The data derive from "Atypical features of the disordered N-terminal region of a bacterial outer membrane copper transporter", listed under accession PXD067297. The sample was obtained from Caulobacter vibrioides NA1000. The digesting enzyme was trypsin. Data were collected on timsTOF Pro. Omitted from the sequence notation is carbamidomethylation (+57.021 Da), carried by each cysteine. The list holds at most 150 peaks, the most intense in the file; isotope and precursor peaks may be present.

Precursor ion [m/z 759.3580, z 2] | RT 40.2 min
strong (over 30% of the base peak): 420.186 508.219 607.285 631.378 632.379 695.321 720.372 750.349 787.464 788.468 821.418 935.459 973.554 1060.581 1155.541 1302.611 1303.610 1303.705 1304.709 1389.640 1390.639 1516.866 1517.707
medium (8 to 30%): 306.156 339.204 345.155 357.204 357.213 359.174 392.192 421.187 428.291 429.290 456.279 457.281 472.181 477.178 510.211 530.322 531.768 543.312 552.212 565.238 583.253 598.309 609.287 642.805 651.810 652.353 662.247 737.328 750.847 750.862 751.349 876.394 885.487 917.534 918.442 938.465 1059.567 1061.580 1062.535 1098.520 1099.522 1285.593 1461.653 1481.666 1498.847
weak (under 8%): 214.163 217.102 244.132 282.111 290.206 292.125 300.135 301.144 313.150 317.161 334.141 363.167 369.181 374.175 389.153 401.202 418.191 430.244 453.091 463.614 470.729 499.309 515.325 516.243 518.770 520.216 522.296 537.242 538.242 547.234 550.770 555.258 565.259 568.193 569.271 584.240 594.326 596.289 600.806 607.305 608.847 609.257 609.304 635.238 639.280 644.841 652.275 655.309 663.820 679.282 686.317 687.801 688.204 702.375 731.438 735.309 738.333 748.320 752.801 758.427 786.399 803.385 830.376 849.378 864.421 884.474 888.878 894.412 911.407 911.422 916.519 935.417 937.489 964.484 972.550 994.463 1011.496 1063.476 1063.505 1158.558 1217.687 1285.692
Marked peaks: [(306.16, "y2 +MR"), (508.22, "y4 +SD"), (607.29, "y5 +V"), (720.37, "y6 +L"), (821.42, "y7 +T"), (935.46, "y8 +N"), (1098.52, "y9 +Y"), (1155.54, "y10 +G"), (1302.61, "y11 +F"), (651.81, "y11++"), (1389.64, "y12 +S"), (695.32, "y12++"), (363.17, "b4"), (420.19, "b5 +G"), (583.25, "b6 +Y"), (911.42, "b9 +NTL"), (918.44, "y8-NH3"), (569.27, "y10-H2O++"), (1285.59, "y11-NH3"), (642.81, "y11-H2O++"), (686.32, "y12-H2O++"), (345.16, "b4-H2O"), (565.24, "b6-H2O"), (679.28, "b7-H2O"), (392.19, "a5"), (555.26, "a6"), (750.35, "precursor-H2O++"), (1517.71, "precursor"), (421.19, "b5 isotope"), (750.85, "precursor-H2O++ isotope"), (751.35, "precursor-H2O++ 2nd isotope"), (1099.52, "y9 isotope"), (1303.61, "y11 isotope"), (1390.64, "y12 isotope")]
Candidate: GASFGYNTLVSDMR (near certain)
PTMs: none
Chemical formula: C65H100N18O22S
Precursor mass error: +2.3 ppm
Explained intensity: 45%
Backbone bonds with an ion: 10 of 13
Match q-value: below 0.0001
Protein: 2-dehydro-3-deoxyphosphooctonate aldolase (kdsA, B8H5A9)
Position in protein: 181-194
Further peaks fit a co-eluting peptide: LVSGVSGQGVTELLR/2 at m/z 757.93, with b4 357.21, b5 456.28, b6 543.31, y5 631.38, y7 787.46, y9 972.55